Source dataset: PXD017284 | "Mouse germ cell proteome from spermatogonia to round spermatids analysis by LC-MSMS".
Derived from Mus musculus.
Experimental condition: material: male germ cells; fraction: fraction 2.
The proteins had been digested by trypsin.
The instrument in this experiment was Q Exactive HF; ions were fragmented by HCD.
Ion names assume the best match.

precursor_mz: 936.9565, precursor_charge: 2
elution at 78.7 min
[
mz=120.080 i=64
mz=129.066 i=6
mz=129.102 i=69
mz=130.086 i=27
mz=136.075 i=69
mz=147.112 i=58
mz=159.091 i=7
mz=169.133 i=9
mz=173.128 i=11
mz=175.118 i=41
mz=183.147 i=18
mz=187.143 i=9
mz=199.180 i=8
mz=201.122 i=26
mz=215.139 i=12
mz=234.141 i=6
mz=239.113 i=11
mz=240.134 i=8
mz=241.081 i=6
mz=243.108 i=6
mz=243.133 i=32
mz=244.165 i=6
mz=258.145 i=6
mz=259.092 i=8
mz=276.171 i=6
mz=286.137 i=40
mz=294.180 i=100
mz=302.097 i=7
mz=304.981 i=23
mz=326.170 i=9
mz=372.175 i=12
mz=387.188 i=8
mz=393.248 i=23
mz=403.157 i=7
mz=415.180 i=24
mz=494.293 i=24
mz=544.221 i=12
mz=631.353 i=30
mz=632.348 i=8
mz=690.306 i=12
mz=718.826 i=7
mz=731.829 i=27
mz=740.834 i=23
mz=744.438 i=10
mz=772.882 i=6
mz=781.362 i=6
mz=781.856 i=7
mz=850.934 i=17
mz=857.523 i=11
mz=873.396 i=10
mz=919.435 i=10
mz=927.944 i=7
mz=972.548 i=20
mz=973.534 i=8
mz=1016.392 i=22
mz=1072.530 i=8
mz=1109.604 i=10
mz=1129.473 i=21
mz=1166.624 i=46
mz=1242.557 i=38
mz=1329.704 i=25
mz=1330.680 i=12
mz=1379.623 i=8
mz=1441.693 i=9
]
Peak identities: 147.11 y1, 294.18 y2, 393.25 y3, 494.29 y4, 631.35 y5, 744.44 y6, 857.52 y7, 972.55 y8, 1109.60 y9, 1166.62 y10, 850.93 y14²⁺, 286.14 b3, 415.18 b4, 544.22 b5, 1016.39 b9, 1129.47 b10, 1242.56 b11, 1379.62 b12, 690.31 b12²⁺, 740.83 b13²⁺, 129.10 y1-H2O, 130.09 y1-NH3, 276.17 y2-H2O, 1441.69 y12-NH3, 731.83 b13-H2O²⁺, 781.36 b14-H2O²⁺, 258.15 a3, 387.19 a4, 927.94 prec-H2O²⁺, 173.13 int TV-CO, 201.12 int TV, 215.14 int LE-CO, 239.11 int HT, 241.08 int EE-H2O, 243.13 int LE, 259.09 int EE, 372.18 int LEE, 120.08 Imm-F, 136.08 Imm-Y
Candidates, best first:
1. GDLEEYGHDLLHTVFK (near certain, 99%)
Modified residues: none | Theoretical neutral mass: 1871.9054 Da | Precursor error: -3.7 ppm | Explained intensity: 78% | Species: Mus musculus | Neutral mass: 1871.898 Da | Residues the ladder does not order: G1-D2